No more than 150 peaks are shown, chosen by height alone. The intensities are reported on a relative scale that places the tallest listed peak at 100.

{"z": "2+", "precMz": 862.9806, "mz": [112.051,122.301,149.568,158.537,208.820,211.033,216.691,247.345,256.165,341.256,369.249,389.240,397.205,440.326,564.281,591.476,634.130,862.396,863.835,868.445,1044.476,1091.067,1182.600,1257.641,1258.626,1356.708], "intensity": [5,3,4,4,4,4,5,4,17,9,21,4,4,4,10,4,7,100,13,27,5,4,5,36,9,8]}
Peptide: VGVIVGAEQQVAEVAQK
Estimated confidence: uncertain
Precursor neutral mass: 1723.947 Da
Interpreted peaks: {"1257.641": "y12", "1356.708": "y13", "256.165": "b3", "369.249": "b4", "1182.600": "y11-H2O", "341.256": "a4"}

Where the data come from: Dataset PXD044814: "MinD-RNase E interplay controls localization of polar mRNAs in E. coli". organism=Escherichia coli. The sample: strain: chi1488 (minicell-producing); material: minicells (cell poles); extract: anti-GFP pull-down of MS2-GFP-bound RNA, on-bead tryptic digest. The proteins had been digested by trypsin. Note that the instrument was Q Exactive Plus. Fragment m/z values are singly charged equivalents where a charge could be assigned, and as recorded otherwise.